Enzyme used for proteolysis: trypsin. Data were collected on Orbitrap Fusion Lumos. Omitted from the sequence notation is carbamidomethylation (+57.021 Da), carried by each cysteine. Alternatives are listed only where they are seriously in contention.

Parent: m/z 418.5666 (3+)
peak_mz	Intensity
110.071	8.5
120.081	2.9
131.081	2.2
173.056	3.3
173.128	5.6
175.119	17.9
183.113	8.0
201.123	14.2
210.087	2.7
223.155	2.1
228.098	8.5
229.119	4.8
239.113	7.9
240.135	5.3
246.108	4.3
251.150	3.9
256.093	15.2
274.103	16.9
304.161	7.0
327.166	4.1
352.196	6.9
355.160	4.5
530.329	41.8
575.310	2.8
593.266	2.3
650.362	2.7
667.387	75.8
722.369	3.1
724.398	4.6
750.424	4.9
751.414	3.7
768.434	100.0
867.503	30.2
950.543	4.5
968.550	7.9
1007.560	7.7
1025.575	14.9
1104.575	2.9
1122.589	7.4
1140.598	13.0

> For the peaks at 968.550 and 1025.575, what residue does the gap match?
The gap comes to 57.025. The residue that fits is glycine (G), residue mass 57.021.

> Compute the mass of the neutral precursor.
The neutral mass is 1252.678 Da, from (m/z − 1.00728) × 3.

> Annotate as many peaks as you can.
110.071 immonium H, 173.056 int(DG), 175.119 y1, 201.123 a2, 223.155 int(HL-28), 229.119 b2, 239.113 int(TH), 251.150 int(HL), 256.093 int(DGT-18), 274.103 int(DGT), 304.161 y2, 352.196 int(THL), 530.329 y4, 650.362 y5-17, 667.387 y5, 750.424 y6-18, 751.414 y6-17, 768.434 y6, 867.503 y7, 968.550 y8, 1007.560 y9-18, 1025.575 y9, 1122.589 y10-18, 1140.598 y10

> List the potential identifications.
1. IDGTVTHLLER	firm

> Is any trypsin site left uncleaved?
Missed cleavages: none.